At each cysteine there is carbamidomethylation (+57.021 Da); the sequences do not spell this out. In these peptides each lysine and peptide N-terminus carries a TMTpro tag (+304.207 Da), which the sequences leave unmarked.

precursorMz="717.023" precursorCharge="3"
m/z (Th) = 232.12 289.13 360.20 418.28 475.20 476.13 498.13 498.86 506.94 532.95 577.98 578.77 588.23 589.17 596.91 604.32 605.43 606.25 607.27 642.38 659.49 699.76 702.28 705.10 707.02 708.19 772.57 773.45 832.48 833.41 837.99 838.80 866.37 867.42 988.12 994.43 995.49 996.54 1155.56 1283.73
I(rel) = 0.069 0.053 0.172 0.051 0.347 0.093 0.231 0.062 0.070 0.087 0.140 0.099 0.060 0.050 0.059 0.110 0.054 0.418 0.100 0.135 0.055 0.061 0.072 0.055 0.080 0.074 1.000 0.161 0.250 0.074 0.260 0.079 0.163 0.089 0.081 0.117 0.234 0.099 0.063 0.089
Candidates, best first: {"LWLDYCQFLMDQGR": 0.99}
Modifications: only the fixed ones; Chemical formula: C91[13C]7H146N22[15N]2O26S2; Share of listed intensity explained: 82%; Bond coverage: 11 of 13; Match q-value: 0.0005; Source protein: Pre-mRNA-splicing factor SYF1 (XAB2, Q9HCS7); Residues: 112-125; Neutral mass: 2148.047 Da; Order taken from the database: L3-D4, F8-L9
Assignments: 232.12 y2 | 360.20 y3 | 418.28 b1 | 475.20 y4 | 476.13 y4 M+1 | 498.13 y8++ or b5++ | 577.98 y9++ | 588.23 y5-H2O | 604.32 b2 | 605.43 b2 M+1 | 606.25 y5 | 607.27 y5 M+1 | 642.38 b7++ | 659.49 y10++ | 702.28 y6-NH3 | 707.02 b8-H2O++ | 772.57 b9++ | 832.48 b4 | 833.41 b4 M+1 | 837.99 b10++ | 866.37 y7 or y13++ | 988.12 b13++ | 994.43 y8 | 995.49 b5 | 996.54 b5 M+1 | 1155.56 b6 | 1283.73 b7

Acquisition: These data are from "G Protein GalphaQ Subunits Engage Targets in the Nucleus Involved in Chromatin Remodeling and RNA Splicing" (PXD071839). Sample organism: Homo sapiens. Sample details: strain: HEK293A; material: cells; extract: streptavidin pulldown of biotinylated proteins; multiplexed conditions: Galphaq(Q209L)-TurboID, Galphaq(wild type)-TurboID, TurboID-CaaX control. Protease: trypsin. Instrument: Orbitrap Fusion; fragmentation: CID. MS2 resolution: low (0.5 m/z tolerance).